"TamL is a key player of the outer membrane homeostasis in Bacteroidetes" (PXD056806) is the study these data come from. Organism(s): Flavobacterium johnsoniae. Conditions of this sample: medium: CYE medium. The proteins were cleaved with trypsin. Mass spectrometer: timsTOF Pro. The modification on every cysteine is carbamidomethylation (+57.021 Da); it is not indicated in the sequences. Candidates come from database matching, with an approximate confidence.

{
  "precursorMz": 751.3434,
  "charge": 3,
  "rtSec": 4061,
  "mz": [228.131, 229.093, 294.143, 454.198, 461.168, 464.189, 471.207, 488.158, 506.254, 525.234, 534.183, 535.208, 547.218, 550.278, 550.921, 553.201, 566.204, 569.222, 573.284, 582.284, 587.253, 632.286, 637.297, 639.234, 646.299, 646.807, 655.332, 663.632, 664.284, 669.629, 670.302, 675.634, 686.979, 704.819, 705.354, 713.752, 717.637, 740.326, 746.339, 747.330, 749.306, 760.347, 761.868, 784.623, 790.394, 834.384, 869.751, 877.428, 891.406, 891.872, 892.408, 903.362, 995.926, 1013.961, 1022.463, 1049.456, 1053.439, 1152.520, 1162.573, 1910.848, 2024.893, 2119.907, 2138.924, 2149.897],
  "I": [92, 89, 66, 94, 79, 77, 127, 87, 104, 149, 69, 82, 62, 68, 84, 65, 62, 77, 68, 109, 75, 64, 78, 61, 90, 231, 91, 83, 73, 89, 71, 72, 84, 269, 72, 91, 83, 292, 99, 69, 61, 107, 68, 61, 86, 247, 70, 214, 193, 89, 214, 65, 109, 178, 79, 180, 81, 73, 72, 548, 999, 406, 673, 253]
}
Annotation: 506.254 y5 | 790.394 y7 | 877.428 y8 | 1049.456 y10 | 525.234 y10++ | 646.299 y12++ | 760.347 y14++ | 891.406 y16++ | 1910.848 y17 | 2024.893 y18 | 675.634 y18+++ | 2138.924 y19 | 228.131 b2 | 1053.439 b19++ | 637.297 y12-H2O++ | 454.198 b4-NH3 | 569.222 b5-NH3 | 229.093 int. NN
Likeliest peptide: INNEDFLDEIGDSHFSSNAK
Posterior probability: 0.99
Mods: none
Monoisotopic mass: 2251.0029 Da
Explained intensity: 44%
Protein match: GTP cyclohydrolase 1 (folE, A5FHM7)
Taxon: Flavobacterium johnsoniae
Neutral mass: 2251.008 Da